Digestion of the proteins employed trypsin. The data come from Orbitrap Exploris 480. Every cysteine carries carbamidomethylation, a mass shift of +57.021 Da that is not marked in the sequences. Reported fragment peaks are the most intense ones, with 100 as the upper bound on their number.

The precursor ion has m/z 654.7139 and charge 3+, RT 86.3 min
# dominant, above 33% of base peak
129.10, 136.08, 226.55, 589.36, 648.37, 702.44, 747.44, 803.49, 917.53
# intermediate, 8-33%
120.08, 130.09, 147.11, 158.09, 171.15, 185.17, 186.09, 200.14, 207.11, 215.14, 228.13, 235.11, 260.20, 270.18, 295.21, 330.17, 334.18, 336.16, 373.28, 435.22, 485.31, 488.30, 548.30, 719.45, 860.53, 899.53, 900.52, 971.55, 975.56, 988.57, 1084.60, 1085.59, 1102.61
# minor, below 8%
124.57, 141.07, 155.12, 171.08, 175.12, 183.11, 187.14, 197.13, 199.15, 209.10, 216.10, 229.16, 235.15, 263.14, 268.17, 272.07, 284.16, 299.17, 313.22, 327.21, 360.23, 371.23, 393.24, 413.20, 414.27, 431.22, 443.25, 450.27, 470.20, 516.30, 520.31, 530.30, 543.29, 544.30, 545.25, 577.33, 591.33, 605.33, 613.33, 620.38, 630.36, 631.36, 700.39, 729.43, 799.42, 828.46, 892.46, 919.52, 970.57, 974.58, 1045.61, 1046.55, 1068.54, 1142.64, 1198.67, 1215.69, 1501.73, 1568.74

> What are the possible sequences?
AKLTAYVLNANTLTDIIK
P(correct): 0.99

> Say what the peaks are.
129.10: y1-H2O, 130.09: y1-NH3, 136.08: imm Y, 147.11: y1, 158.09: NA-CO internal, 183.11: b2-NH3, 186.09: NA internal, 187.14: y3 2+, 197.13: LT-H2O internal, 200.14: b2, 207.11: AY-CO internal, 215.14: LT internal, 216.10: NT internal, 228.13: LN internal, 235.11: AY internal, 235.15: YV-CO internal, 260.20: y2, 263.14: YV internal, 295.21: b3-H2O, 299.17: LNA internal, 313.22: b3, 327.21: VLN internal, 330.17: LTD internal, 334.18: AYV internal, 336.16: TAY internal, 373.28: y3, 393.24: y7-H2O 2+, 414.27: b4, 435.22: TAYV internal, 443.25: LTDI internal, 450.27: y8-H2O 2+, 485.31: b5, 488.30: y4, 543.29: y10-NH3 2+, 589.36: y5, 630.36: b6-H2O, 648.37: b6, 702.44: y6, 719.45: a7, 729.43: b7-H2O, 747.44: b7, 803.49: y7, 860.53: b8, 899.53: y8-H2O, 900.52: y8-NH3, 917.53: y8, 970.57: y9-H2O, 971.55: y9-NH3, 974.58: b9, 988.57: y9, 1045.61: b10, 1084.60: y10-H2O, 1085.59: y10-NH3, 1102.61: y10, 1142.64: b11-NH3, 1198.67: y11-NH3, 1215.69: y11